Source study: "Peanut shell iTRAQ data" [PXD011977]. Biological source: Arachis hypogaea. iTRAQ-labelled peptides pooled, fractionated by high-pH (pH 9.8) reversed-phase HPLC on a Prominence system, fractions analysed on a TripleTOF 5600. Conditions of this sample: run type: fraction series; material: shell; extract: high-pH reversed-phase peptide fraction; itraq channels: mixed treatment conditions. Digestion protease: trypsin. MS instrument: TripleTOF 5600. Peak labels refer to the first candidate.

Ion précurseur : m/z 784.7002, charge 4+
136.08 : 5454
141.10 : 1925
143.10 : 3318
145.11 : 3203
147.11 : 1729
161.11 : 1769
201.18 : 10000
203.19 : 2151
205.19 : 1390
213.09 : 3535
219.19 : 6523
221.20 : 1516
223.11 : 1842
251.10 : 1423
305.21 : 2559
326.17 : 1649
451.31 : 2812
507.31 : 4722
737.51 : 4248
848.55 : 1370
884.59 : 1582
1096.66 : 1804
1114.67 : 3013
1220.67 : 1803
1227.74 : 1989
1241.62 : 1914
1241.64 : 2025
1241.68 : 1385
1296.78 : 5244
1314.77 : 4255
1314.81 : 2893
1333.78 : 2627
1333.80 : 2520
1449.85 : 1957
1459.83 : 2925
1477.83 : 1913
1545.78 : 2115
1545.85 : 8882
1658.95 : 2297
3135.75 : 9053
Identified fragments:
ion	m/z
y1 +K[+304.2054]	451.31
y4 +QLR	848.55
y7 +NEE	1220.67
y8 +L	1333.78
y10 +PD	1545.85
y11 +L	1658.95
b1 +[+304.2054]-K[+304.2054]	737.51
b2 +F	884.59
b3^2 +E	507.31
b4 +T	1114.67
b5 +L	1227.74
b6 +S	1314.81
b7 +Y	1477.83
b4-18	1096.66
b6-18	1296.78
b7-18	1459.83
a7	1449.85
parent	3135.75
int. PD	213.09
int. LPD	326.17
immonium Y	136.08
whole tag	305.21
ID: [+304.2054]-K[+304.2054]FETLSYLPDLNEEQLRK[+304.2054] (confidence 99%)
Theoretical neutral mass: 3134.7744 Da; Bond coverage: 12 of 17; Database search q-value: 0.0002; Protein match: Ribulose bisphosphate carboxylase small subunit, chloroplastic (RBCS, A0A444X9E1); Position in protein: 69-86; Protein's organism: Arachis hypogaea; Precursor neutral mass: 3134.772 Da; Order not shown by the fragments: P9-D10, N12-E14, Q15-R17